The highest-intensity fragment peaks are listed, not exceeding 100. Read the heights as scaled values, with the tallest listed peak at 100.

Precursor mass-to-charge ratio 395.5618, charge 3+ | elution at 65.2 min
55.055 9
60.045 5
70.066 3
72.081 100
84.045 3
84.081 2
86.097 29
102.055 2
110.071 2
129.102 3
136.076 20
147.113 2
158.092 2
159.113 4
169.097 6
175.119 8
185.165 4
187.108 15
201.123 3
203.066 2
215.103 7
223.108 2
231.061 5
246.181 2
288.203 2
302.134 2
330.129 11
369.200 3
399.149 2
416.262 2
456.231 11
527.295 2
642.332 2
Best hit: LRQELEQLR
Certainty: firm, 98%
Next best: none found
Elemental formula: C50H89N17O16
Error: -3.2 ppm
Share of listed intensity explained: 18%
Backbone bonds with an ion: 4 of 8
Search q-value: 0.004
Order not fixed by the main ion series: L1-E4, L5-E6
Fragment matches: 86.097 immonium L/I | 175.119 y1 | 84.045 immonium E-H2O | 102.055 immonium E | 527.295 b4 | 416.262 y3 | 158.092 y1-NH3 | 288.203 y2
Likely interfering peptide: VDDVISVSGHR, 3+, precursor 395.21. Ions: 215.103 b2 | 330.129 b3 | 369.200 y3 | 456.231 y4 | 642.332 y6

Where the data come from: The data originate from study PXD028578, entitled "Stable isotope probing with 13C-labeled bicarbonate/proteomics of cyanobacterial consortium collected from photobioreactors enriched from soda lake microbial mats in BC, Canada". Recorded for this sample: organism: cyanobacterial consortium (Candidatus Phormidium alkaliphilum with heterotrophic bacteria); material: cell pellet; treatment: 13C-bicarbonate (2% 13C); setting: stirred photobioreactor, 16:8 h light:dark. The proteins were cleaved with trypsin. MS/MS on Q Exactive, fragmentation by HCD.